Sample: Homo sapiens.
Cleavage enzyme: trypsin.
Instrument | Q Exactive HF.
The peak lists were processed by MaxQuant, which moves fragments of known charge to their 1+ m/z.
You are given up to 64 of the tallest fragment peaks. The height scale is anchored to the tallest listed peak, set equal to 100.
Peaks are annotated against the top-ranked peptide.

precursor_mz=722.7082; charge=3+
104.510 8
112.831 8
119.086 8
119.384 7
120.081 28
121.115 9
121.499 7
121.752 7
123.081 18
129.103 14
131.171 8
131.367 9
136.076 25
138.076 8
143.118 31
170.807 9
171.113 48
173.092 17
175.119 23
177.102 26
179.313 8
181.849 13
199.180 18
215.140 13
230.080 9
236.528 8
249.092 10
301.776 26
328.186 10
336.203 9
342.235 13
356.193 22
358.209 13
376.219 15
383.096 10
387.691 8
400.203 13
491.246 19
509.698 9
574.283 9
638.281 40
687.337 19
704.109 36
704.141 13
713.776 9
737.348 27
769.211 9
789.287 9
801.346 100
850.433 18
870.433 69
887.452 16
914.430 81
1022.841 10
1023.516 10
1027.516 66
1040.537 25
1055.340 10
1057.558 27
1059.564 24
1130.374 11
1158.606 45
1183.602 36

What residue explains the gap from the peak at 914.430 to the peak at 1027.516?
Subtraction gives 113.086, which matches the residue mass of leucine or isoleucine (L/I) (113.084).

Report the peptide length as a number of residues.
The peptide is 20 residues long.

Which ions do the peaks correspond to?
376.219 y(3) +QTK, 491.246 y(4) +D, 638.281 y(5) +M(ox), 801.346 y(6) +Y, 914.430 y(7) +I, 1027.516 y(8) +L, 1183.602 y(10) +GV, 171.113 b(2) +VA, 356.193 b(4) +NA, 870.433 b(9), 1040.537 b(11) +IG, 129.103 y(1)-H2O, 358.209 y(3)-H2O, 574.283 y(5)-CH4SO, 737.348 y(6)-CH4SO, 850.433 y(7)-CH4SO, 1023.516 b(11)-NH3, 143.118 a(2), 136.076 Y immonium

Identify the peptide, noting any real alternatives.
VANAESLNAIGVLIYM(ox)DQTK
Reliability: firm

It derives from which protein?
Transferrin receptor protein 1 (TFRC, P02786), residues 268 to 287.